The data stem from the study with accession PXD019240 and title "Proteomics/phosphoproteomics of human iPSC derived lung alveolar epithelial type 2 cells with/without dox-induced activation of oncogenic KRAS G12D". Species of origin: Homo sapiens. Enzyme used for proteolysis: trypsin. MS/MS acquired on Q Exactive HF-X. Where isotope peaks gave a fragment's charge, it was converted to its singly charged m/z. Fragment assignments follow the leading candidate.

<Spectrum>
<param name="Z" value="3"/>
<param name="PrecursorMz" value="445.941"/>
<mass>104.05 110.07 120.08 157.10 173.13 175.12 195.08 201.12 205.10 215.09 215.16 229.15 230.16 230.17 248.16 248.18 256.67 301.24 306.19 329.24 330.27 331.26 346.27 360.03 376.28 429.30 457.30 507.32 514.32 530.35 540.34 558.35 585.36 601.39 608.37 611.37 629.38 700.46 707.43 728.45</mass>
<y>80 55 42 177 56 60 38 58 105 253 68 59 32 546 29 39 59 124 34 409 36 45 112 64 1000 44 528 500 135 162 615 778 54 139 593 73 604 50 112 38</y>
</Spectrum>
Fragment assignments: 376.28 y(1), 507.32 y(2), 608.37 y(3), 707.43 y(4), 329.24 b(1), 457.30 b(2), 558.35 b(3), 629.38 b(4), 728.45 b(5), 540.34 b(3)-H2O, 611.37 b(4)-H2O, 301.24 a(1), 429.30 a(2), 530.35 a(3), 601.39 a(4), 700.46 a(5), 173.13 internal-VT-CO, 201.12 internal-VT, 104.05 imm M, 230.17 tag ion
Best candidate: (tmt)-VQTAVTMK(tmt) - 99%
Molecular formula: C53[13C]8H108N12[15N]2O16S | Calculated monoisotopic mass: 1334.7998 Da | Intensity explained: 81% | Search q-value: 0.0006 | From protein: Charged multivesicular body protein 1a (CHMP1A, Q9HD42) | Organism: Homo sapiens | Order not shown by the fragments: none